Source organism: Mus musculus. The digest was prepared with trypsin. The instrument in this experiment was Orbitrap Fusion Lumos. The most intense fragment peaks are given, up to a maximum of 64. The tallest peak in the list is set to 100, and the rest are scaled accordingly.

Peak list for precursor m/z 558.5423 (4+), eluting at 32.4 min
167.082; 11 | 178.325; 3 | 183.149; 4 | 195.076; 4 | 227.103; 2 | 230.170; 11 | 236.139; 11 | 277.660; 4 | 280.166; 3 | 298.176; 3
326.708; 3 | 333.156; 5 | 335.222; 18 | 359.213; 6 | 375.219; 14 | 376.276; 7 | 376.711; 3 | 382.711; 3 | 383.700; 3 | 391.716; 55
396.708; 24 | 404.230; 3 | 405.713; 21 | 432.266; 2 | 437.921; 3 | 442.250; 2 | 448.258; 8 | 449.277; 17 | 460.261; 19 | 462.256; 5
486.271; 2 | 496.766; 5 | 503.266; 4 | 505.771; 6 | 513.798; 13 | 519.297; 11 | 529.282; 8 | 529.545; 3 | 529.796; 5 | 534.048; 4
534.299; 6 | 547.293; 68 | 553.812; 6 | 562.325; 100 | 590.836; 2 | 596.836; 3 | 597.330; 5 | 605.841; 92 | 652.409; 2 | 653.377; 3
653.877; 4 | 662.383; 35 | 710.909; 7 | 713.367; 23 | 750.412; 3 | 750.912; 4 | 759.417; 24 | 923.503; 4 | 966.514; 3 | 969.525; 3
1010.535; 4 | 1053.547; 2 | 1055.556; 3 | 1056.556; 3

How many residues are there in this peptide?
It contains 15 residues.

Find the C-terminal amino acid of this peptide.
K, lysine.

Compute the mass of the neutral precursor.
2230.140 Da, found by subtracting 1.00728 from the m/z and multiplying the difference by 4.

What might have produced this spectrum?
{"(tmt)-ETSPS(ph)PLSPEVEHRK(tmt)": "95%"}

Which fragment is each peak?
* 227.103 = int PE
* 230.170 = whole tag
* 280.166 = int PLS-H2O
* 298.176 = int PLS
* 326.708 = y(3)-NH3++
* 335.222 = y(3)++
* 359.213 = b(1)+
* 375.219 = y(7)+++
* 376.276 = y(1)+
* 404.230 = y(8)+++
* 432.266 = a(2)+
* 442.250 = b(2)-H2O+
* 449.277 = y(5)++
* 460.261 = b(2)+
* 513.798 = y(6)++
* 519.297 = a(3)+
* 529.282 = b(3)-H2O+
* 534.048 = precursor-H3PO4++++
* 534.299 = precursor-H3PO4++++ isotope
* 547.293 = b(3)+
* 553.812 = y(7)-NH3++
* 562.325 = y(7)++
* 596.836 = y(8)-H2O++
* 597.330 = y(8)-NH3++
* 605.841 = y(8)++
* 652.409 = y(3)-NH3+
* 653.377 = y(9)-H2O++
* 653.877 = y(9)-H2O++ isotope
* 662.383 = y(9)++
* 710.909 = y(10)++
* 713.367 = b(5)-H3PO4+
* 923.503 = b(7)-H3PO4+
* 1010.535 = b(8)-H3PO4+

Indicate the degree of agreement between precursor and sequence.
m/z (calc) = 558.5423; error = 0.0 ppm.

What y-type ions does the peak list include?
y1, y3, y5, y6, y7, y8, y9 and y10.

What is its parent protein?
Cardiomyopathy-associated protein 5 (Cmya5, Q70KF4), residues 765 to 779.